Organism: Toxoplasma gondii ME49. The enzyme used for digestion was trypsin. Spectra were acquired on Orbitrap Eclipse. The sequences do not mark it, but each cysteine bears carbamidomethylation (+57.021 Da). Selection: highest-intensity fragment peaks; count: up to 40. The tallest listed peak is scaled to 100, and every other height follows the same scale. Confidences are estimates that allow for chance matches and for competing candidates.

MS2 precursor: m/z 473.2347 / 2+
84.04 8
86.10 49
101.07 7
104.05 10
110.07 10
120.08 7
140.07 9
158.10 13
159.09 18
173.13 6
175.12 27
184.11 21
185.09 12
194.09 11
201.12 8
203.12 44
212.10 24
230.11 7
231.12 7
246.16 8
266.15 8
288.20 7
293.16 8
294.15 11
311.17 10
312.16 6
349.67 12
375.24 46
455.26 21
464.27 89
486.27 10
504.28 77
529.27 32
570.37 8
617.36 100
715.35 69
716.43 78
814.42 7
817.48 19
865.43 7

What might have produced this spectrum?
MVWGPEAR
Chance of being right: 0.99
Lower-ranked matches: n/a

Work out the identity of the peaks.
y1 175.12; y2 246.16; y5 529.27; y6 715.35; y7 814.42; b2 231.12; y6-NH3 2+ 349.67; a2 203.12; imm(E-H2O) 84.04; imm(M) 104.05; imm(W) 159.09